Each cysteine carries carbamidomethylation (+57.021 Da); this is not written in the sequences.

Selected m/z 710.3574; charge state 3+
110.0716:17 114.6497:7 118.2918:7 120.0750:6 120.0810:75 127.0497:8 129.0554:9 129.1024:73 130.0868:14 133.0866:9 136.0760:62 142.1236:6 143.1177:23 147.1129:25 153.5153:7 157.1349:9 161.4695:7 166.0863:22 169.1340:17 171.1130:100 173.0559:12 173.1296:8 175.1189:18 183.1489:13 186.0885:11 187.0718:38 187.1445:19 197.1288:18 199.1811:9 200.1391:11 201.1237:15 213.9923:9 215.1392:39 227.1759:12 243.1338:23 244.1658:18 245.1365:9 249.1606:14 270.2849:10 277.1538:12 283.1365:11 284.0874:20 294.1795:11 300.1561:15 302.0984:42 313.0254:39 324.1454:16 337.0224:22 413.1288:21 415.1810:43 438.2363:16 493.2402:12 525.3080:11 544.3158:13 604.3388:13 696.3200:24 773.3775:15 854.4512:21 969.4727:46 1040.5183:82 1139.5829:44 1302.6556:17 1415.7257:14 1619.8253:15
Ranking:
- IGEN(+0.98)GELLYVADTNNHQIK - 98%
Matched intensity: 49%
Source protein: NHL repeat-containing protein 2 (NHLRC2, Q8NBF2)
Residues: 539-557
Protein's organism: Homo sapiens
Measured neutral mass: 2128.050 Da
Residues whose order the peaks leave open: I1-G2, G5-L7, T13-N15, H16-I18
Ions assigned: immonium H 110.07, y1-H2O 129.10, y1-NH3 130.09, immonium Y 136.08, a2 143.12, y1 147.11, b2 171.11, int(GEN(+0.98)-H2O) 284.09, b3 300.16, int(GEN(+0.98)) 302.10, b4 415.18, y4 525.31, b7-H2O 696.32, y7 854.45, y8 969.47, y9 1040.52, y10 1139.58, y11 1302.66, y12 1415.73

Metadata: The sample derives from Homo sapiens. How were the ions fragmented? By HCD.